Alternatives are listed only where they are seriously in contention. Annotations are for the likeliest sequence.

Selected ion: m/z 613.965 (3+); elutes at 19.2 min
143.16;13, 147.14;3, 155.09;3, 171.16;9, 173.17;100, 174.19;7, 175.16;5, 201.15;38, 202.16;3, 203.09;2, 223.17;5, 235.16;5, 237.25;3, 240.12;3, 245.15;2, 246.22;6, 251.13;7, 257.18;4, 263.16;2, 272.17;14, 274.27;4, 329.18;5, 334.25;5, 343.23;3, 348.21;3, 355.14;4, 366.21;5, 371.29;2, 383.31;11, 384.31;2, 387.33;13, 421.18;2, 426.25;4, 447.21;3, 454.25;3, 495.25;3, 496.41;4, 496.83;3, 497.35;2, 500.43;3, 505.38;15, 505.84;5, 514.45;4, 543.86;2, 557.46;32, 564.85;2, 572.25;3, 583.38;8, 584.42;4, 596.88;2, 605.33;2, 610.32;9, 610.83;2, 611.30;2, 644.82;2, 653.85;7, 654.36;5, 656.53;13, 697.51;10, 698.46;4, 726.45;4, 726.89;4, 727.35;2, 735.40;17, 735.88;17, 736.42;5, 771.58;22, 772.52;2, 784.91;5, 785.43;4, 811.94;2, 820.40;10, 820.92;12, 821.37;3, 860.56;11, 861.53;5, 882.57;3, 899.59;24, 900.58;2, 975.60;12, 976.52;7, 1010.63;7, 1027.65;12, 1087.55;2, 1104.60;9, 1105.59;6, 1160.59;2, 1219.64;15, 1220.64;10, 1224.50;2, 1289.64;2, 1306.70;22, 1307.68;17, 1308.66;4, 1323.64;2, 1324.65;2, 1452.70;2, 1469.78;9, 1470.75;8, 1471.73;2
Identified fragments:
147.14 → y1 +K
246.22 → y2 +V
383.31 → y3 +H
496.41 → y4 +L
583.38 → y5 +S
697.51 → y6 +N
860.56 → y7 +Y
975.60 → y8 +D
1104.60 → y9 +E
1219.64 → y10 +D
610.32 → y10²⁺
1306.70 → y11 +S
653.85 → y11²⁺
1469.78 → y12 +Y
735.40 → y12²⁺
784.91 → y13²⁺ +V
820.40 → y14²⁺ +A
201.15 → b2 +TV
272.17 → b3 +A
371.29 → b4 +V
1289.64 → y11-NH3
1452.70 → y12-NH3
173.17 → a2
384.31 → y3 M+1
584.42 → y5 M+1
698.46 → y6 M+1
861.53 → y7 M+1
976.52 → y8 M+1
1105.59 → y9 M+1
1220.64 → y10 M+1
1307.68 → y11 M+1
1470.75 → y12 M+1
What it could be:
1) TVAVYSDEDYNSLHVK [0.99]
Modified residues: none
Intensity explained: 51%
Backbone bonds with an ion: 14 of 15
Species: Nitrosopumilus maritimus
Measured neutral mass: 1838.873 Da

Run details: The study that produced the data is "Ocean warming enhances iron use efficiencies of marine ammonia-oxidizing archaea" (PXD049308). Species sampled: Nitrosopumilus maritimus SCM1. Enzymatic digestion was performed using trypsin. The instrument was Orbitrap Fusion. Expect fragment mass errors of up to 0.5 m/z.